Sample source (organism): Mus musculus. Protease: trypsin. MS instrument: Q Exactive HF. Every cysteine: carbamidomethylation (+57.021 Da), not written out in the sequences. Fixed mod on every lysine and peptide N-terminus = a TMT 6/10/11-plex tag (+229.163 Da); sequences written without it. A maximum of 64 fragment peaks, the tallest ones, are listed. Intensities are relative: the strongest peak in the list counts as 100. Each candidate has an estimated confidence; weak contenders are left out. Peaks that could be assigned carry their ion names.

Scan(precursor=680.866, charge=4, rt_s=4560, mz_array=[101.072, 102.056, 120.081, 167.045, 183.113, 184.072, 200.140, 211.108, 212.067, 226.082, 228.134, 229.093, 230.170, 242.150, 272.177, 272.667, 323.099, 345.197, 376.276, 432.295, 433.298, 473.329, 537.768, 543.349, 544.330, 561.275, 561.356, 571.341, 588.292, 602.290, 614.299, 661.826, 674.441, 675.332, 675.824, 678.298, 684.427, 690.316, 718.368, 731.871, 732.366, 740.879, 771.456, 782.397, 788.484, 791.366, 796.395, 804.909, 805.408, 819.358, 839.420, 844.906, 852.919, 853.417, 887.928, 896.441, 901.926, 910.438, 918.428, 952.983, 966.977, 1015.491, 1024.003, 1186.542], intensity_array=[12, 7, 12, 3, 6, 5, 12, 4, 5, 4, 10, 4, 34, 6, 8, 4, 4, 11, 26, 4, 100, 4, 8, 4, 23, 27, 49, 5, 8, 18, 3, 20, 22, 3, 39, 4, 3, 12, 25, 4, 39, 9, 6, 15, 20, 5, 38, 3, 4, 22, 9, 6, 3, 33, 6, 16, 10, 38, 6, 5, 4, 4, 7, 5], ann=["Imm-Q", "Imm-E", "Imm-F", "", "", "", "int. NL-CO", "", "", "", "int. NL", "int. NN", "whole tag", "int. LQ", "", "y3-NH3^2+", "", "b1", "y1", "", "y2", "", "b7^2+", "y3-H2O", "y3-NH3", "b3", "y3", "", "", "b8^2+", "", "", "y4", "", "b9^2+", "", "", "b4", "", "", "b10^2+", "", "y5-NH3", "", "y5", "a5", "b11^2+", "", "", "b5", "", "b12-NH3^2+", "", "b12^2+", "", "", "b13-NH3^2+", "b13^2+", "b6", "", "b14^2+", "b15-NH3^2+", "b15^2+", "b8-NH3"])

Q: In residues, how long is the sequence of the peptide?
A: Residues: 19.

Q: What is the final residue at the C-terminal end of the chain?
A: Lysine [K].

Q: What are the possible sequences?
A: DTDEEVREFLQNNLNLQGK (confidence 99%)

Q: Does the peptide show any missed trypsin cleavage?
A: The sequence shows 1: after R7.

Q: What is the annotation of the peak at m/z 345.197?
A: m/z 345.197 represents b1, namely the first residue (D), charge 1+.

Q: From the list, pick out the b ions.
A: b1, b3, b4, b5, b6, b7, b8, b9, b10, b11, b12, b13, b14 and b15.